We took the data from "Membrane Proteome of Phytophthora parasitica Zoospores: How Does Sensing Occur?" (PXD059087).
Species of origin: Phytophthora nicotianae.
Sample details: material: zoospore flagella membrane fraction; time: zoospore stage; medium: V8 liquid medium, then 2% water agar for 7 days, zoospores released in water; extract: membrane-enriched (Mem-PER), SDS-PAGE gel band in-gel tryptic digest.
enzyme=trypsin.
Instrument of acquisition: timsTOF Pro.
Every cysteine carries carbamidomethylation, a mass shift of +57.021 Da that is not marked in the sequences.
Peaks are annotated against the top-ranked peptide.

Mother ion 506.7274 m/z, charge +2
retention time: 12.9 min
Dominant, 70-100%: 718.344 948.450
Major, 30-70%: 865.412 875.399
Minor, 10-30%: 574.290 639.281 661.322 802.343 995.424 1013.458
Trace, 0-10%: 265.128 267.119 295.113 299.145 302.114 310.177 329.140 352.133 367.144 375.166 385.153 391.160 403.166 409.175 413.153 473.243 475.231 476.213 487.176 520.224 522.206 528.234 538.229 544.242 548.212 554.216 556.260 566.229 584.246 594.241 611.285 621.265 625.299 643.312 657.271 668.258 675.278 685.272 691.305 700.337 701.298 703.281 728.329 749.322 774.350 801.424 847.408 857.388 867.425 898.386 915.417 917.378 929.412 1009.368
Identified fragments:
310.177,y2 +YK
473.243,y3 +Y
574.290,y4 +T
661.322,y5 +S
718.344,y6 +G
865.412,y7 +F
295.113,b2 +M[Oxidation]F
352.133,b3 +G
703.281,b6 +STY
643.312,y5-H2O
700.337,y6-H2O
847.408,y7-H2O
375.166,b4-CH4SO
476.213,b5-CH4SO
522.206,b5-H2O
639.281,b6-CH4SO
685.272,b6-H2O
802.343,b7-CH4SO
267.119,a2
409.175,int. GSTY
Peptide call: M[Oxidation]FGSTYYK 0.99
PTMs: oxidation on M1 | Formula: C47H65N9O14S | Precursor mass error: +3.0 ppm | Bonds covered: 6 of 7 | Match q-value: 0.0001 | Residues the ladder does not order: Y7-K8